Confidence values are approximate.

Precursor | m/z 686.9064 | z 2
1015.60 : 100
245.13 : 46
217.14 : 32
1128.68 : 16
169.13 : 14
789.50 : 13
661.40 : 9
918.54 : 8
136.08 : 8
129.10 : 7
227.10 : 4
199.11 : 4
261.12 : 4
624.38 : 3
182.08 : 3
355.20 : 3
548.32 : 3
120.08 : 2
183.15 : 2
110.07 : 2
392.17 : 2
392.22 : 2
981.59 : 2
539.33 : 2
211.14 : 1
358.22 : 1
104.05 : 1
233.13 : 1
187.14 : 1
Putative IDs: {"LMLPEKLRPLY": "99%"}
Theoretical neutral mass: 1371.7948 Da
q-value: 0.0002
Taxon: Homo sapiens
Peaks accounted for:
104.05: M immonium
136.08: Y immonium
182.08: y1
183.15: int LP-28
199.11: int PE-28
211.14: int LP
217.14: a2
227.10: int PE
245.13: b2
355.20: int PEK
358.22: b3
392.22: y3
548.32: y4
624.38: int PEKLR
661.40: y5
789.50: y6
918.54: y7
981.59: b8
1015.60: y8
1128.68: y9

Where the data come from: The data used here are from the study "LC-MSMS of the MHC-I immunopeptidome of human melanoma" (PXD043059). Sample species: Homo sapiens. Sample details: extract: MHC class I immunoprecipitated peptides. The peptides were measured without protease digestion. Source instrument: orbitrap.